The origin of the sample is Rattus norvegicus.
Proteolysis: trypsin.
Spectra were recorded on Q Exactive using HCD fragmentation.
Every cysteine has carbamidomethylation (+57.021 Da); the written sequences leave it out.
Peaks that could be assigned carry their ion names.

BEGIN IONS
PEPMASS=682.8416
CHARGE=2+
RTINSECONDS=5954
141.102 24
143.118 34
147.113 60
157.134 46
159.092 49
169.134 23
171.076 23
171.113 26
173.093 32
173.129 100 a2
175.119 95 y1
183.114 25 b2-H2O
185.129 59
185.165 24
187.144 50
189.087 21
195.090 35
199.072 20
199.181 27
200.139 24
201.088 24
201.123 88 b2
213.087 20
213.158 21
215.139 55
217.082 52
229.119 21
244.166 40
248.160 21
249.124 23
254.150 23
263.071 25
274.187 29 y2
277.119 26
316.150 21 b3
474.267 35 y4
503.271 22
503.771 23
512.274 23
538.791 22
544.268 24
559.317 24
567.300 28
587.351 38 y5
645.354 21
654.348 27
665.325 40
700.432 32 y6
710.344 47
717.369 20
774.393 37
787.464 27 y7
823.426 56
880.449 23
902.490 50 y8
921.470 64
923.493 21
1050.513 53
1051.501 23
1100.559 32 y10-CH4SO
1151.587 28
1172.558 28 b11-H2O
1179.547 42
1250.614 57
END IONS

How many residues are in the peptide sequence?
The peptide has 12 residues.

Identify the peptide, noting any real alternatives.
SLDM[+15.9949]DSIIAEVR, probability 99%